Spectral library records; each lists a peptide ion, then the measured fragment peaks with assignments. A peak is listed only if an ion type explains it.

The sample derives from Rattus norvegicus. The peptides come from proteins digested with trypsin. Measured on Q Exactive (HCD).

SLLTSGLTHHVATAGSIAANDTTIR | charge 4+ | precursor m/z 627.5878
- 157.134,21 = internal IA-CO
- 173.128,74 = a2
- 175.119,64 = y1
- 185.129,14 = internal IA
- 197.129,11 = internal LT-H2O
- 199.181,16 = internal LL-CO
- 201.124,71 = b2
- 215.139,23 = internal LT
- 217.083,12 = internal DT
- 227.176,11 = internal LL
- 288.202,16 = y2
- 314.208,15 = b3
- 389.251,20 = y3
- 490.298,60 = y4
- 605.325,60 = y5
- 702.344,25 = y6-NH3
- 719.369,100 = y6
- 723.886,17 = b15++
- 758.397,56 = b16-H2O++
- 767.399,29 = b16++
- 773.378,26 = y7-NH3
- 790.406,80 = y7
- 844.416,23 = y8-NH3
- 1217.655,14 = b12
How sure: confident, 99%

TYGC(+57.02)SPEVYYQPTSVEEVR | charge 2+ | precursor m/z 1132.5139
- 175.119,11 = y1
- 185.092,3 = internal SP
- 199.108,4 = internal PT
- 218.059,4 = internal GC(+57.02)
- 221.092,3 = internal YG
- 227.103,15 = internal PE
- 237.123,22 = a2
- 265.119,14 = b2
- 274.187,11 = y2
- 305.090,4 = internal GC(+57.02)S
- 314.134,6 = internal SPE
- 322.140,12 = b3
- 326.171,16 = internal PEV
- 381.120,4 = internal YGC(+57.02)
- 413.201,5 = internal SPEV
- 454.175,4 = a4
- 482.163,6 = b4
- 489.231,7 = internal PEVY
- 532.270,11 = y4
- 551.192,5 = b5-H2O
- 569.203,6 = b5
- 631.346,5 = y5
- 666.249,3 = b6
- 718.369,9 = y6
- 777.283,4 = b7-H2O
- 780.355,5 = internal PEVYYQ
- 819.423,4 = y7
- 876.354,6 = b8-H2O
- 894.360,9 = b8
- 898.459,4 = y8-H2O
- 916.472,100 = y8
- 1027.496,8 = y9-NH3
- 1039.424,4 = b9-H2O
- 1044.529,34 = y9
- 1057.435,4 = b9
- 1207.595,52 = y10
- 1370.656,72 = y11
- 1469.733,18 = y12
- 1598.765,5 = y13
- 1695.822,54 = y14
- 1782.862,17 = y15
How sure: confident, 99%

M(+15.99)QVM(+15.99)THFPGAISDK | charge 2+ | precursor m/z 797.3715
- 147.113,48 = y1
- 212.103,22 = b2-CH4SO
- 226.119,9 = internal PGA
- 259.075,11 = b2-NH3
- 262.141,29 = y2
- 276.101,50 = b2
- 311.172,13 = b3-CH4SO
- 347.175,8 = a3
- 349.172,76 = y3
- 375.170,36 = b3
- 462.256,18 = y4
- 590.312,11 = y6
- 669.353,10 = y7-H2O
- 687.366,100 = y7
- 696.313,12 = b6-CH4SO
- 732.313,7 = a6
- 760.314,13 = b6
- 765.373,57 = parent-CH4SO++
- 788.372,8 = parent-H2O++
- 834.435,38 = y8
- 843.381,27 = b7-CH4SO
- 879.383,9 = a7
- 907.380,24 = b7
- 971.491,23 = y9
- 1068.490,10 = b10-CH4SO
- 1072.542,25 = y10
- 1132.487,12 = b10
- 1155.584,23 = y11-CH4SO
- 1181.571,15 = b11-CH4SO
- 1219.578,17 = y11
- 1245.573,9 = b11
- 1318.647,16 = y12
How sure: confident, 99%

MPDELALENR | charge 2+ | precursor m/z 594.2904
- 158.093,15 = y1-NH3
- 175.119,41 = y1
- 201.106,14 = a2
- 289.161,43 = y2
- 342.129,51 = internal PDE
- 344.125,15 = b3
- 357.179,12 = internal LEN
- 418.207,25 = y3
- 455.214,17 = internal PDEL
- 473.170,12 = b4
- 526.254,11 = internal PDELA
- 528.768,26 = y9++
- 531.288,37 = y4
- 602.325,100 = y5
- 639.335,61 = internal PDELAL
- 715.408,57 = y6
- 844.453,58 = y7
- 959.483,83 = y8
- 1056.533,61 = y9
How sure: confident, 99%

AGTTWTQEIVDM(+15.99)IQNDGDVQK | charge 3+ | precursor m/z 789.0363
- 147.113,49 = y1
- 159.077,14 = internal GT
- 159.092,26 = imm W
- 187.108,23 = internal VD-CO
- 212.103,15 = b3-H2O
- 215.103,13 = internal VD
- 228.135,17 = internal VQ
- 230.114,25 = b3
- 242.151,13 = internal IQ
- 257.163,24 = y2-H2O
- 258.142,35 = y2-NH3
- 263.068,45 = internal DM(+15.99)
- 275.173,34 = y2
- 313.151,29 = b4-H2O
- 331.160,15 = b4
- 359.156,13 = internal TQE
- 362.139,28 = internal VDM(+15.99)
- 374.240,29 = y3
- 499.231,27 = b5-H2O
- 546.290,46 = y5
- 600.274,14 = b6-H2O
- 661.313,39 = y6
- 728.334,14 = b7-H2O
- 775.357,100 = y7
- 857.378,27 = b8-H2O
- 875.391,24 = b8
- 885.414,29 = y8-H2O
- 886.385,71 = y8-NH3
- 903.416,59 = y8
- 970.466,23 = b9-H2O
- 988.469,30 = b9
- 1016.499,46 = y9
- 1087.534,17 = b10
- 1202.570,23 = b11
- 1214.557,13 = y11-CH4SO
- 1278.563,27 = y11
How sure: confident, 99%